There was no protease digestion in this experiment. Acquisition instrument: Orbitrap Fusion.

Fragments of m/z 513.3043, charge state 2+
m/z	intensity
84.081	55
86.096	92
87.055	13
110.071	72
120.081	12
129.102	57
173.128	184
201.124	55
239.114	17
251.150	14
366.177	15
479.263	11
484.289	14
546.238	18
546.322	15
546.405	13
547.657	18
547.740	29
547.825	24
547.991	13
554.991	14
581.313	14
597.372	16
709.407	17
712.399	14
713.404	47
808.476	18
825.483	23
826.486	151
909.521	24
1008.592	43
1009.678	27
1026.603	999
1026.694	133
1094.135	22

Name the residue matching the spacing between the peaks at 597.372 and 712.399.
Measured gap 115.027 versus residue mass 115.027: a match to aspartate (D).

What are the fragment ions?
84.081 = K-NH3 immonium, 86.096 = L/I immonium, 110.071 = H immonium, 173.128 = a2, 201.124 = b2, 366.177 = internal DLH, 479.263 = internal LDLH, 484.289 = y4, 597.372 = y5, 712.399 = y6, 825.483 = y7

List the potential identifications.
SLLDLHTKV
Estimated probability: 99%

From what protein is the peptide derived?
Small subunit processome component 20 homolog (UTP20, O75691), residues 299 to 307.

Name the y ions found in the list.
y4, y5, y6 and y7.

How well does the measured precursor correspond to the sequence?
The error is +2.3 ppm, given a calculated m/z of 513.3031.

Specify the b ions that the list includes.
b2.